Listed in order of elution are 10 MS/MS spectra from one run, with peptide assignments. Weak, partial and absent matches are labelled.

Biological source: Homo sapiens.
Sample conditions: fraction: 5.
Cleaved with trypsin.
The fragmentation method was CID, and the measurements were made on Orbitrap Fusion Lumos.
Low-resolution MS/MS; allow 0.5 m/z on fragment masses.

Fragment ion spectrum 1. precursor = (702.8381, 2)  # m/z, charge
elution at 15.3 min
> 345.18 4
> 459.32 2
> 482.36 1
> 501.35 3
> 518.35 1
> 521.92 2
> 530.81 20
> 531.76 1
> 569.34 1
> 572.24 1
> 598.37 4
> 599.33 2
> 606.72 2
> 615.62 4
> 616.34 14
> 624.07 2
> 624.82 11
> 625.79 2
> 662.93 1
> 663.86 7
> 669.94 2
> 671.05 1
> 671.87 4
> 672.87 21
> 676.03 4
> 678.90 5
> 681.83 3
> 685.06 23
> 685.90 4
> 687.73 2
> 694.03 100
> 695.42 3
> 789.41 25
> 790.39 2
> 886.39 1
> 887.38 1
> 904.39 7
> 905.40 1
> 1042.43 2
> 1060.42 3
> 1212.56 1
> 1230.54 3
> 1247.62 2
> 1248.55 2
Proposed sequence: [+229.1629]-DRDGYSYGSR 99%
Theoretical neutral mass: 1403.6632 Da; Explained intensity: 62%; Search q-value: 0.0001; Taxon: Homo sapiens
Peak identities: 345.18 is b1 | 501.35 is b2 | 521.92 is y9-18^2+ | 530.81 is y9^2+ | 598.37 is b3-18 | 616.34 is b3 | 694.03 is prec-18^2+ | 789.41 is y7 | 790.39 is y7 isotope | 886.39 is y8-18 | 904.39 is y8 | 1042.43 is y9-18 | 1060.42 is y9 | 1212.56 is b9-18 | 1230.54 is b9

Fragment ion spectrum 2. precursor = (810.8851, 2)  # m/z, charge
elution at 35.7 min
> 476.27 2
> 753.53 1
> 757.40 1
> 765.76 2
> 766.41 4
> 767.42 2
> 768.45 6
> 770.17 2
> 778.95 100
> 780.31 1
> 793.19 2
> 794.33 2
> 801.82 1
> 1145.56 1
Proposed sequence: [+229.1629]-FVSSGSGGGYGGGM[+15.9949]R 60%
Peak identities: 766.41 is a6 | 770.17 is y8 | 794.33 is b6

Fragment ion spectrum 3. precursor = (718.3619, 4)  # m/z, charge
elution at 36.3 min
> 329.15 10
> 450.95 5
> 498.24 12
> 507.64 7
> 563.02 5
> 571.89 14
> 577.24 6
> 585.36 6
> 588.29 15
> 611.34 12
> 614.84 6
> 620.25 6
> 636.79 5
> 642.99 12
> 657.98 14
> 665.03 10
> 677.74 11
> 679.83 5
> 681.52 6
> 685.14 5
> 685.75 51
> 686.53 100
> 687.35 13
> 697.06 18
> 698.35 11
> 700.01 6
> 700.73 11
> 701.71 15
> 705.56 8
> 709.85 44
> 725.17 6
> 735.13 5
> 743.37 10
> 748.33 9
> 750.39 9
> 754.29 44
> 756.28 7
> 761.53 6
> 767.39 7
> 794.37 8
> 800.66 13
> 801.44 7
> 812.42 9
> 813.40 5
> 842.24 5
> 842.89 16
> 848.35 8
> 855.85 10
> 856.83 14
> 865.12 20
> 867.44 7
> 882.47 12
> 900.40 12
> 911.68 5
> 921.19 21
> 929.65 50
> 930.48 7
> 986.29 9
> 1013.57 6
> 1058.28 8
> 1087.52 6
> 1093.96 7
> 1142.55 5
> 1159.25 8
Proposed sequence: [+229.1629]-TQEPAGSLEENNSDK[+229.1629]NSGPQGPR 99%
Theoretical neutral mass: 2869.4208 Da; Explained intensity: 41%; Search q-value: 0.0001; Taxon: Homo sapiens
Peak identities: 329.15 is y3 | 585.36 is y9^2+ | 588.29 is b3 | 611.34 is y6 | 642.99 is y10^2+ | 657.98 is y16^3+ | 686.53 is y11^2+ | 698.35 is y7 | 743.37 is y12^2+ | 750.39 is b12^2+ | 800.66 is y13^2+ | 812.42 is y8 | 865.12 is y14^2+ | 882.47 is b7-18 | 900.40 is b7 | 929.65 is y15^2+ | 986.29 is y16^2+ | 1013.57 is b8 | 1142.55 is b9 | 1159.25 is b18^2+

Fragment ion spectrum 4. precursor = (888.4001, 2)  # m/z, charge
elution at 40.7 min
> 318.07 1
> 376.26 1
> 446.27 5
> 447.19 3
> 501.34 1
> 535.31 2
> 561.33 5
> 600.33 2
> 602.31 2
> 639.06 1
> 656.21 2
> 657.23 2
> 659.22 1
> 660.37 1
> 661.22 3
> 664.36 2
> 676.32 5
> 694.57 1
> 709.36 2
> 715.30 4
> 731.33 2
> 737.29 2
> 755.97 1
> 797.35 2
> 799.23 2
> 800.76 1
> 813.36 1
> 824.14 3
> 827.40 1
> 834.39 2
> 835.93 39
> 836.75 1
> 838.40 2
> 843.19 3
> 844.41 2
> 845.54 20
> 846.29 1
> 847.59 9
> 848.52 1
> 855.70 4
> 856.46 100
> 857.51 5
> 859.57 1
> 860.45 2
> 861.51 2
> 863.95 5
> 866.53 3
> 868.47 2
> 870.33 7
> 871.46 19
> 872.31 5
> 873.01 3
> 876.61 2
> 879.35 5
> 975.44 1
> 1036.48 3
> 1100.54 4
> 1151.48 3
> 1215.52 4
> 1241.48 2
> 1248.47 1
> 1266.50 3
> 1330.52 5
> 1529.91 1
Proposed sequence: [+229.1629]-GSSFEM[+15.9949]TDDDSAIR 90%
Theoretical neutral mass: 1774.7882 Da; Explained intensity: 42%; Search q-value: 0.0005; Taxon: Homo sapiens
Peak identities: 446.27 is y4 | 561.33 is y5 | 676.32 is y6 | 737.29 is b5 | 856.46 is a6 | 866.53 is b6-18 | 879.35 is prec-18^2+ | 1100.54 is b8 | 1151.48 is y10-17 | 1215.52 is b9 | 1330.52 is b10

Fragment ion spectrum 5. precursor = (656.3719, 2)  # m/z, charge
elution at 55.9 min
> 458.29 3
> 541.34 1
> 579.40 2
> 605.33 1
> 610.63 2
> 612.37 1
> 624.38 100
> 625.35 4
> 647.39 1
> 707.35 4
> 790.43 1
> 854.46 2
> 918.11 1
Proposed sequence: [+229.1629]-VEM[+15.9949]PSFK[+229.1629] 90%
Theoretical neutral mass: 1310.7310 Da; Explained intensity: 7%; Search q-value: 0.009; Taxon: Homo sapiens
Peak identities: 458.29 is b2 | 605.33 is b3 | 707.35 is y4

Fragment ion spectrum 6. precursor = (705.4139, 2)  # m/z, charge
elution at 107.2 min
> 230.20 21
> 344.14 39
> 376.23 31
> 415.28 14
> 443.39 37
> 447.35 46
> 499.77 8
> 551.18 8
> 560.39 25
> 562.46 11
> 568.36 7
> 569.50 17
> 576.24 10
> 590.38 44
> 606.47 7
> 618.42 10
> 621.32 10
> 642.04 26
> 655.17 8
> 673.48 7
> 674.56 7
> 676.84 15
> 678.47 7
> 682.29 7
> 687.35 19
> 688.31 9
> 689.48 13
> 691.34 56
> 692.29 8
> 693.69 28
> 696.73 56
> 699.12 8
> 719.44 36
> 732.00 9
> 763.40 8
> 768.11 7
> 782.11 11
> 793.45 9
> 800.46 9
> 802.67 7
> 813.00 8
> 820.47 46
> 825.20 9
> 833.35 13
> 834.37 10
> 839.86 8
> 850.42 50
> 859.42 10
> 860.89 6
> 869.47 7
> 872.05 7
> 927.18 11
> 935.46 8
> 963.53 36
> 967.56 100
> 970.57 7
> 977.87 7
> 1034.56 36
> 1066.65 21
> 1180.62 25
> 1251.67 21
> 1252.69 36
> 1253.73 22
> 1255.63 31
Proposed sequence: [+229.1629]-NVFEMIAK[+229.1629] 99%
Theoretical neutral mass: 1408.8154 Da; Explained intensity: 57%; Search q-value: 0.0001; Taxon: Homo sapiens
Peak identities: 344.14 is b1 | 376.23 is y1 | 415.28 is a2 | 443.39 is b2 | 447.35 is y2 | 560.39 is y3 | 562.46 is a3 | 590.38 is b3 | 673.48 is y4-18 | 691.34 is y4 | 692.29 is y4 isotope | 696.73 is prec-18^2+ | 719.44 is b4 | 820.47 is y5 | 833.35 is b5-17 | 850.42 is b5 | 963.53 is b6 | 967.56 is y6 | 1034.56 is b7 | 1066.65 is y7

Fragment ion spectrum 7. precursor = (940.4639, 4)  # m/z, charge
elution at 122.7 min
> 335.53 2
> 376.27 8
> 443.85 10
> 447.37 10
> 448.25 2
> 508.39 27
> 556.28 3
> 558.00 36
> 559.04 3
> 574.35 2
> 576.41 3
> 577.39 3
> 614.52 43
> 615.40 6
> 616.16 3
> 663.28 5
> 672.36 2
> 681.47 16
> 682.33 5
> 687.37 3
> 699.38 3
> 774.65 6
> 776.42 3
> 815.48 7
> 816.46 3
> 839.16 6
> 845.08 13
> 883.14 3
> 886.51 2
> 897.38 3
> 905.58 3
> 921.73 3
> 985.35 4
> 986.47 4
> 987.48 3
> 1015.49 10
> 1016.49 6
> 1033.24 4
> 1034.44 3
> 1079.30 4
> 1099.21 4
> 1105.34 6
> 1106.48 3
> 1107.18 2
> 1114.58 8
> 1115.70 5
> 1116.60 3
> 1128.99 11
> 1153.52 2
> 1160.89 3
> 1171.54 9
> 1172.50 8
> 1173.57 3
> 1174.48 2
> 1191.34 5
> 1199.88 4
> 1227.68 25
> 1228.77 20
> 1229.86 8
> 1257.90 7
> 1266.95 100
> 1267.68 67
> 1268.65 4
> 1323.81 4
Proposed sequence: [+229.1629]-QESLQAEVIPDPMEGEQTWPTEEELSEAK[+229.1629] 99%
Theoretical neutral mass: 3757.8286 Da; Explained intensity: 59%; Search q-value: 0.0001; Taxon: Homo sapiens
Peak identities: 376.27 is y1 | 443.85 is b6^2+ | 447.37 is y2 | 448.25 is y2 isotope | 508.39 is b7^2+ | 556.28 is b3-18 | 558.00 is b8^2+ | 574.35 is b3 | 576.41 is y3 | 614.52 is b9^2+ | 681.47 is y10^2+ | 687.37 is b4 | 776.42 is y5 | 815.48 is b5 | 816.46 is b5 isotope | 886.51 is b6 | 905.58 is y6 | 1015.49 is b7 | 1114.58 is b8 | 1115.70 is b8 isotope | 1227.68 is b9 | 1228.77 is b9 isotope | 1266.95 is y20^2+

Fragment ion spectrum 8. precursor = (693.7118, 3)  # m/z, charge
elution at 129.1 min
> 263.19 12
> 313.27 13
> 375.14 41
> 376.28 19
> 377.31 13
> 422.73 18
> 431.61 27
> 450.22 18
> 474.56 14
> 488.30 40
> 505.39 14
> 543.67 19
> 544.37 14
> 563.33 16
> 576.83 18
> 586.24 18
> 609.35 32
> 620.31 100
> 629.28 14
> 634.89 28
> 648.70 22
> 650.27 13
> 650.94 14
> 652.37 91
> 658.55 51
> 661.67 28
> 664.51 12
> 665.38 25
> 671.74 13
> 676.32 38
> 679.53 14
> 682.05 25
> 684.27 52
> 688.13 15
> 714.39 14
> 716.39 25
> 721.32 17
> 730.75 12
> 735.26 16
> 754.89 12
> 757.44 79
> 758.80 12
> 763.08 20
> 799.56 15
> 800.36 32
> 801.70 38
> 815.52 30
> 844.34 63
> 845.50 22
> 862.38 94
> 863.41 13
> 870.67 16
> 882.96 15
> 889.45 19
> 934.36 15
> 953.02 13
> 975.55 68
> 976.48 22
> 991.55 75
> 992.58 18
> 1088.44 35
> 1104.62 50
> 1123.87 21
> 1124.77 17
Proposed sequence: [+229.1629]-DSGYPLIIFSHGLGAFR 99%
Theoretical neutral mass: 2078.1152 Da; Explained intensity: 49%; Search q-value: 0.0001; Taxon: Homo sapiens
Peak identities: 375.14 is y3-18 or b5^2+ | 422.73 is y8^2+ | 450.22 is y4 | 563.33 is y5 | 609.35 is y11^2+ | 620.31 is y6 | 652.37 is b4 | 714.39 is y13^2+ | 730.75 is b11^2+ | 757.44 is y7 | 815.52 is b13^2+ or y15-18^2+ | 844.34 is y8 or b14^2+ | 862.38 is b6 | 863.41 is b6 isotope | 870.67 is b15-18^2+ | 953.02 is b16^2+ | 975.55 is b7 | 976.48 is b7 isotope | 991.55 is y9 | 992.58 is y9 isotope | 1104.62 is y10

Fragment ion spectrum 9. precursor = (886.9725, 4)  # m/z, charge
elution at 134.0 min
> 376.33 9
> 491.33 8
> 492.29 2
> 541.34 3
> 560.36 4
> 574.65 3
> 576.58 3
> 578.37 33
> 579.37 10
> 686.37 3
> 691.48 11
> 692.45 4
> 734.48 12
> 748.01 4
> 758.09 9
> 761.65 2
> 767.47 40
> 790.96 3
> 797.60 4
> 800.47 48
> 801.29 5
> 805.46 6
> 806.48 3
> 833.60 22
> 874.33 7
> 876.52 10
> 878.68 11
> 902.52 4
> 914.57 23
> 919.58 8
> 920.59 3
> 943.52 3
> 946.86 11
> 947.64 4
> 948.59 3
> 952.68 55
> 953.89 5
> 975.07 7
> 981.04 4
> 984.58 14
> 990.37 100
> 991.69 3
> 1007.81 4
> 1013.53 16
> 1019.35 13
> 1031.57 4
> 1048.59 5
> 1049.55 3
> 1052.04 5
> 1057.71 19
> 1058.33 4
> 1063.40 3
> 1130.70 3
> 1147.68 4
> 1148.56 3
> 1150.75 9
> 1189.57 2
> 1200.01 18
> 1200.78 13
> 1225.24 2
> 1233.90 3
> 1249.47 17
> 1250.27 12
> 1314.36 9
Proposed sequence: [+229.1629]-DLIDEGHAATQLVNQLHDVVVENNLSDK[+229.1629] 90%
Theoretical neutral mass: 3543.8575 Da; Explained intensity: 46%; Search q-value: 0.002; Taxon: Homo sapiens
Peak identities: 376.33 is y1 | 491.33 is y2 | 492.29 is y2 isotope | 560.36 is y3-18 | 578.37 is y3 | 579.37 is y3 isotope | 686.37 is b4 | 691.48 is y4 | 692.45 is y4 isotope | 734.48 is b18^3+ | 767.47 is b19^3+ | 800.47 is b20^3+ | 805.46 is y5 | 806.48 is y5 isotope | 833.60 is b21^3+ | 876.52 is b22^3+ | 902.52 is y6-17 | 914.57 is b23^3+ | 919.58 is y6 | 920.59 is y6 isotope | 1031.57 is y7-17 | 1048.59 is y7 | 1049.55 is y7 isotope | 1130.70 is y8-17 | 1147.68 is y8 | 1148.56 is y8 isotope | 1200.01 is b20^2+ | 1249.47 is b21^2+

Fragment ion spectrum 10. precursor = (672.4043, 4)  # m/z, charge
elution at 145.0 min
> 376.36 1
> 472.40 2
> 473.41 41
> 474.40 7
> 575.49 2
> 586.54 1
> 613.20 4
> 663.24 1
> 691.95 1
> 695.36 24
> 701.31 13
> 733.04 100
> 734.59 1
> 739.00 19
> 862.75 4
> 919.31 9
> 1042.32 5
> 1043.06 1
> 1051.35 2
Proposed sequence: [+229.1629]-LGRPLEPILYNDILYTLPK[+229.1629] 90%
Theoretical neutral mass: 2685.5875 Da; Explained intensity: 29%; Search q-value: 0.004; Taxon: Homo sapiens
Peak identities: 376.36 is y1 | 473.41 is y2 | 474.40 is y2 isotope | 862.75 is b13^2+ | 919.31 is b14^2+ | 1042.32 is b16-18^2+ | 1051.35 is b16^2+